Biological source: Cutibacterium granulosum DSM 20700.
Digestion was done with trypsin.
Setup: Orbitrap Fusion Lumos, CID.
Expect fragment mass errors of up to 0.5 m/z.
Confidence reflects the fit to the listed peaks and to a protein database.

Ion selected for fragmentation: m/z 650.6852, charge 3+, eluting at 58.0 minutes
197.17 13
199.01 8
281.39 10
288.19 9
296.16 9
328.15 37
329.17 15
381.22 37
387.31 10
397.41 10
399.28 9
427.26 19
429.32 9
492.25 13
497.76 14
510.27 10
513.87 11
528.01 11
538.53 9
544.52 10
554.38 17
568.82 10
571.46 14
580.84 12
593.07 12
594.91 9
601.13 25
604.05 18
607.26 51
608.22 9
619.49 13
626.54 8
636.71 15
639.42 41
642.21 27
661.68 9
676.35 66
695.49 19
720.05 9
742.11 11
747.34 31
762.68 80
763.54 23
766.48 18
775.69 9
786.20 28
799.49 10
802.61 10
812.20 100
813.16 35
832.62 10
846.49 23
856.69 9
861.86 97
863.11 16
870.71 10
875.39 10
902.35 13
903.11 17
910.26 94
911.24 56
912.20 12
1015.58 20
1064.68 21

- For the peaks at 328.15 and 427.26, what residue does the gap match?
  Peak-to-peak difference 99.11; matches valine (V), residue mass 99.07.

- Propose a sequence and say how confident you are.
  MPVVSDLVTELAGKEPHK [almost certain, 99%]

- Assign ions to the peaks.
  328.15 = b_3 | 381.22 = y_3 | 399.28 = a_4 | 427.26 = b_4 | 492.25 = y_4-H2O | 510.27 = y_4 | 593.07 = b_11^2 | 607.26 = y_17^3 | 619.49 = b_12-H2O^2 | 661.68 = y_12^2 | 695.49 = y_6 | 762.68 = y_14^2 | 766.48 = y_7 | 812.20 = y_15^2 | 861.86 = y_16^2 | 910.26 = y_17^2

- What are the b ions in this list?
  b3, b4 and b11.